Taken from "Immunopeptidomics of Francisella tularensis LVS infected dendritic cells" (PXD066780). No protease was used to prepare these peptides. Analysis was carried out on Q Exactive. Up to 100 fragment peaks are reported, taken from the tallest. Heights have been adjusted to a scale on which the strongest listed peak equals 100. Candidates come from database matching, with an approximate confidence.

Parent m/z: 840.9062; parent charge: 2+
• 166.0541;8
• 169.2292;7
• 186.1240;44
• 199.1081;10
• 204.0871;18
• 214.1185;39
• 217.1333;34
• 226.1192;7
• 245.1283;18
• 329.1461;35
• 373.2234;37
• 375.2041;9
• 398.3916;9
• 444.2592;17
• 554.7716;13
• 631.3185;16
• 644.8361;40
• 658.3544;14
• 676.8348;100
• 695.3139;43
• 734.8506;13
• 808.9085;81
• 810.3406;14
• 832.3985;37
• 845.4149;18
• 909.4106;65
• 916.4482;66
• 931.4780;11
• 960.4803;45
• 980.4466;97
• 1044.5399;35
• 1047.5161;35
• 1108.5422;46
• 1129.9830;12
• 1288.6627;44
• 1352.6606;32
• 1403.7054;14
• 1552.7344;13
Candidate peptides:
1) NVDPFKAVDTNRASM(ox) - 0.99
Bonds covered: 8 of 14 | Species: Mus musculus | Residues whose order the peaks leave open: N1-V2, P4-F5, T10-S14
Ion assignments: y(12)(2+) = 676.8348, y(9) = 980.4466, precursor-CH4SO(2+) = 808.9085, y(9)-CH4SO = 916.4482, y(8) = 909.4106, y(10) = 1108.5422, a(2) = 186.1240, y(12)-CH4SO = 1288.6627, y(6) = 695.3139, y(12)-CH4SO(2+) = 644.8361, b(2) = 214.1185, precursor-NH3(2+) = 832.3985, internal PFK = 373.2234, b(3) = 329.1461, y(10)-CH4SO = 1044.5399, internal PF-CO = 217.1333, y(12) = 1352.6606, internal PF = 245.1283, y(8)-CH4SO = 845.4149, internal PFKA = 444.2592, y(6)-CH4SO = 631.3185, internal PFKAVD = 658.3544, y(7) = 810.3406, y(10)(2+) = 554.7716, y(1) = 166.0541